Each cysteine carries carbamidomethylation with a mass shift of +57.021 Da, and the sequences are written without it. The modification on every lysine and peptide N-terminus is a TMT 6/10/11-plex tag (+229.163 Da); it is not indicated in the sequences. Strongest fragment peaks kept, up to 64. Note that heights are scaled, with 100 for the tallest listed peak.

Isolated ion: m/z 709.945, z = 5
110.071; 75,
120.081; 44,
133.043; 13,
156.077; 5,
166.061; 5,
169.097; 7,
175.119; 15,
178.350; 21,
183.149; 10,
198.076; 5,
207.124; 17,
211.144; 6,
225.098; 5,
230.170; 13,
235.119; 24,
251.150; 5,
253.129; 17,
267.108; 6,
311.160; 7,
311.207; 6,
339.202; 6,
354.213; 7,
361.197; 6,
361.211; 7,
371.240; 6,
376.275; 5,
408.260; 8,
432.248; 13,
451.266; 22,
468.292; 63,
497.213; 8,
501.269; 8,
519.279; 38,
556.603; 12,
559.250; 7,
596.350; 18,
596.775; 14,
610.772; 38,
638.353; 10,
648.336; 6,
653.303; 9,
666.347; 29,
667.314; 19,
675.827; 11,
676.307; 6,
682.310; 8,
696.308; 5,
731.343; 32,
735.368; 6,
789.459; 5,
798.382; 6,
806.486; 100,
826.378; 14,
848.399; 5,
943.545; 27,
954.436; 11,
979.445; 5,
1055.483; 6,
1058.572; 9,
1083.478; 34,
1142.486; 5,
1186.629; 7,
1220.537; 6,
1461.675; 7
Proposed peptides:
#1 MASFCQEHLQPHFDSPAFQDHPLQPPVR, 99%
Modified residues: only the fixed ones | Calculated monoisotopic mass: 3544.6972 Da | Intensity explained: 85% | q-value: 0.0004 | Neutral mass: 3544.689 Da | Cleavage: one end was not made by the enzyme
Labelled peaks:
- y1, 175.12
- y3, 371.24
- y4, 468.29
- y5, 596.35
- y7, 806.49
- y8, 943.55
- y9, 1058.57
- y10, 1186.63
- y13(3+), 501.27
- b1, 361.21
- b2, 432.25
- b3, 519.28
- b4, 666.35
- b5, 826.38
- b6, 954.44
- b7, 1083.48
- b8, 1220.54
- b8(2+), 610.77
- b9(2+), 667.31
- b10, 1461.68
- b10(2+), 731.34
- b12(2+), 848.40
- b14(2+), 979.45
- b14(3+), 653.30
- b15(3+), 682.31
- y3-NH3, 354.21
- y4-NH3, 451.27
- y7-NH3, 789.46
- b4-H2O, 648.34
- a4, 638.35
- a5, 798.38
- a7, 1055.48
- int(PA), 169.10
- int(PL-CO), 183.15
- int(PH-CO), 207.12
- int(PL), 211.14
- int(PH), 235.12
- int(HL), 251.15
- int(EH), 267.11
- int(LQP), 339.20
- int(PHFD), 497.21
- int(PAFQD), 559.25
- int(PAFQDH), 696.31
- imm H, 110.07
- imm F, 120.08
- imm C(cam), 133.04
- cleaved tag, 230.17

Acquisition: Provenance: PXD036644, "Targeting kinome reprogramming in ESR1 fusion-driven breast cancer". Species in the dataset: Homo sapiens and Mus musculus. Digestion was done with trypsin. Spectra were recorded on LTQ Orbitrap using HCD fragmentation.